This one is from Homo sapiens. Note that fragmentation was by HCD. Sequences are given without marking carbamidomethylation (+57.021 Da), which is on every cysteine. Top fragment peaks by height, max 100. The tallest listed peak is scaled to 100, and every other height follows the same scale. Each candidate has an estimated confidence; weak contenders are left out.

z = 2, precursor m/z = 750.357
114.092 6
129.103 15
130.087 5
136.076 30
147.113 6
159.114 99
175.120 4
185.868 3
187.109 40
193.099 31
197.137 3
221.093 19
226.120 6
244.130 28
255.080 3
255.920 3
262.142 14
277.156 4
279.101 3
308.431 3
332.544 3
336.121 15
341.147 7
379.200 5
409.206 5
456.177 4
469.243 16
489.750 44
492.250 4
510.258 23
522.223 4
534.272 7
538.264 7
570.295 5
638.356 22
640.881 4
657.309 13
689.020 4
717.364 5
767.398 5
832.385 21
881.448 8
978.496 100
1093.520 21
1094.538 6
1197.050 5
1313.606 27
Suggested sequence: SVGYDPNEKTFDK
Confidence in the match: 99%
Modified residues: none | Molecular formula: C66H98N16O24 | Theoretical neutral mass: 1498.6940 Da | Matched intensity: 88% | Bond coverage: 11 of 12 | Protein's organism: Homo sapiens | Measured neutral mass: 1498.699 Da | Stretches of unproven order: S1-V2
Assigned peaks: 129.103 (y1-H2O+), 130.087 (y1-NH3+), 136.076 (Imm-Y), 147.113 (y1+), 159.114 (a2+), 187.109 (b2+), 193.099 (int GY-CO), 221.093 (int GY), 226.120 (b3-H2O+), 244.130 (b3+), 262.142 (y2+), 279.101 (int YD), 336.121 (int GYD), 341.147 (int PNE), 409.206 (y3+), 456.177 (int DPNE), 469.243 (int PNEK), 489.750 (y8++), 492.250 (y4-H2O+), 510.258 (y4+), 522.223 (b5+), 538.264 (y9-H2O++), 570.295 (int PNEKT), 638.356 (y5+), 657.309 (y11++), 717.364 (int PNEKTF), 767.398 (y6+), 881.448 (y7+), 978.496 (y8+), 1093.520 (y9+), 1313.606 (y11+)